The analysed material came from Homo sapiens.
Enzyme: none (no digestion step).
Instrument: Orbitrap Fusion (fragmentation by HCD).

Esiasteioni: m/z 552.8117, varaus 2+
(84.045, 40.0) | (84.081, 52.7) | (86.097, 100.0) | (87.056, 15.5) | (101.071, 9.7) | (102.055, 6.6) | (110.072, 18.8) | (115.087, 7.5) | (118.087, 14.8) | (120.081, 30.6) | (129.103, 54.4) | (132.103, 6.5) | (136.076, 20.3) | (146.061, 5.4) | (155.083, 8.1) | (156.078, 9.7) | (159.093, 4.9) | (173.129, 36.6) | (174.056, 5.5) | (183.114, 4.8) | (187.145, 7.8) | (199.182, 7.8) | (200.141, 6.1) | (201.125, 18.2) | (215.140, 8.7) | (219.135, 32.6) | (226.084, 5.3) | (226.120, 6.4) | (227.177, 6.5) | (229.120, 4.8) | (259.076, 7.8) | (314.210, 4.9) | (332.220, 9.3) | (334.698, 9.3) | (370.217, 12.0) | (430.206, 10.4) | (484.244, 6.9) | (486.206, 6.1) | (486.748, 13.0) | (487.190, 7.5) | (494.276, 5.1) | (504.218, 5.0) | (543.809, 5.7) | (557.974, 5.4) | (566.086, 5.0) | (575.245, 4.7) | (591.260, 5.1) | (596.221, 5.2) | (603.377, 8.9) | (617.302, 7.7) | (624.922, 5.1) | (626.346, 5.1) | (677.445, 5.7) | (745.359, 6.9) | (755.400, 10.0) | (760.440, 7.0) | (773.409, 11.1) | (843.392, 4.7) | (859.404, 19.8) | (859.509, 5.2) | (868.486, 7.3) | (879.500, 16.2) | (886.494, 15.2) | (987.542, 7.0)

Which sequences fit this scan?
SLDSVTGILTV - 99%

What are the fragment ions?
{"86.097": "imm L/I", "173.129": "a2", "219.135": "y2", "201.125": "b2", "886.494": "b9", "118.087": "y1", "773.409": "b8", "755.400": "b8-H2O", "332.220": "y3", "603.377": "y6", "868.486": "b9-H2O", "987.542": "b10", "484.244": "b5-H2O", "543.809": "prec-H2O++", "314.210": "y3-H2O", "183.114": "b2-H2O"}

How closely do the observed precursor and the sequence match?
The m/z calculates to 552.8110, so the error is +1.3 ppm.